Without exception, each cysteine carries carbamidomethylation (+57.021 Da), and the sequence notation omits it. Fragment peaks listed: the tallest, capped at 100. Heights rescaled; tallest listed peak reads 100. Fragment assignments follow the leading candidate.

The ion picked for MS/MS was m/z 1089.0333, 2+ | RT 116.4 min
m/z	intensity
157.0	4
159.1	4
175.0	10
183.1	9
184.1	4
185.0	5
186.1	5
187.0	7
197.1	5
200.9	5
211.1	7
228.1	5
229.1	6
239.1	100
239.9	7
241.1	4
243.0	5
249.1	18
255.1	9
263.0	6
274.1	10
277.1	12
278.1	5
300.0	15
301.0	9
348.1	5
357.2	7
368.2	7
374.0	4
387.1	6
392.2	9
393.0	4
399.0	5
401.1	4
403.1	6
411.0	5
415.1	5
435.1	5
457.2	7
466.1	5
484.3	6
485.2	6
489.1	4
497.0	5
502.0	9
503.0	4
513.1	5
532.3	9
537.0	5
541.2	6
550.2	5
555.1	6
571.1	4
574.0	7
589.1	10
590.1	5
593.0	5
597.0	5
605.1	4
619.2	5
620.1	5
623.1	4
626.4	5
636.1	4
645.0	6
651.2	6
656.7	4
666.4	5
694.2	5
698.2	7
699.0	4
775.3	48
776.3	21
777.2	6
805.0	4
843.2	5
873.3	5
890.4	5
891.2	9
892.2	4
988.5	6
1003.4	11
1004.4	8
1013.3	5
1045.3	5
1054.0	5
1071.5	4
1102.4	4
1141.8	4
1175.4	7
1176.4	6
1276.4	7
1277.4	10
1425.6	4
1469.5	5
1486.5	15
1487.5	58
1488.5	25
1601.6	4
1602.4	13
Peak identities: y1-H2O at 157.0; y1 at 175.0; b2 at 187.0; y2 at 274.1; b3 at 300.0; y3 at 403.1; a4 at 435.1; y4 at 532.3; y5-H2O at 571.1; y5 at 589.1; y5 M+1 at 590.1; y6 at 775.3; y6 M+1 at 776.3; y7 at 890.4; y8 at 1003.4; y8 M+1 at 1004.4; y10 at 1175.4; y10 M+1 at 1176.4; y11 at 1276.4; y13 at 1486.5; y14 at 1601.6
Peptide matches:
  ADIYLDPLTGDIDWGEEVR | 99%
Monoisotopic mass: 2176.0324 Da; Mass error: +9.0 ppm; Bond coverage: 14 of 18; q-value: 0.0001

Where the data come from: Species in the dataset: Vibrio cholerae O1 biovar El Tor str. N16961 and Vibrio phage ICP1_2006_E. The study asks whether the phage satellite PLE11 builds hybrid tails from its own and ICP1 phage tail proteins. Purified virions from ICP1 infection of PLE-negative Vibrio cholerae (ICP1 virions) and of PLE11-positive V. cholerae (PLE11 virions) were analysed by gel-based proteomics to find their structural protein composition. enzyme=trypsin. Instrument and fragmentation method: Orbitrap Fusion Lumos, HCD. Fragment tolerance: 0.5 m/z.